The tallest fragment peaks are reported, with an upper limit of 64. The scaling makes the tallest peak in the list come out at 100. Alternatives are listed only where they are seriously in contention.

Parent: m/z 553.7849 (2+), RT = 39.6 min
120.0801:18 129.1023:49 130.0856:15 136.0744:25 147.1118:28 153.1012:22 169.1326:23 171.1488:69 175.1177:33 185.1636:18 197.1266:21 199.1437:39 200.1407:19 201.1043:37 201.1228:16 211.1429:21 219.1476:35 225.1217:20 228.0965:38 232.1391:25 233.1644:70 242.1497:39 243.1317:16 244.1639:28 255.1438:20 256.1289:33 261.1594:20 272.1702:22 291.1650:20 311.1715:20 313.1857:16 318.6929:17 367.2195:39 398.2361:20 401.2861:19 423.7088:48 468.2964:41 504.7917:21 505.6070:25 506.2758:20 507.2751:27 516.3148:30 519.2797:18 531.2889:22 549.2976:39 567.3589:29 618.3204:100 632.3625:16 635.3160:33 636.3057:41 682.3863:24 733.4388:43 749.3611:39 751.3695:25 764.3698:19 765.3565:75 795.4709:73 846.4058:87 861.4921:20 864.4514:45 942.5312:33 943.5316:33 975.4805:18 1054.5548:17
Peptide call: LFPMSALDGR, 99%
Mods: none
Calculated mass: 1105.5590 Da
Mass error: -3.4 ppm
Bonds covered: 6 of 9
From protein: Serine/threonine-protein kinase MRCK alpha (Cdc42bpa, Q3UU96)
Location: 1279-1288
Protein's organism: Mus musculus
Assigned peaks:
* 120.0801 = imm. F
* 175.1177 = y1
* 232.1391 = y2
* 233.1644 = a2
* 261.1594 = b2
* 423.7088 = y8^2
* 531.2889 = y5
* 618.3204 = y6
* 749.3611 = y7
* 846.4058 = y8
* 975.4805 = y9-H2O

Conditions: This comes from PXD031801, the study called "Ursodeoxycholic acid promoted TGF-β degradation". Sample from Mus musculus. The digestion used trypsin. Tandem mass spectra were obtained on Orbitrap Fusion Lumos by means of HCD fragmentation.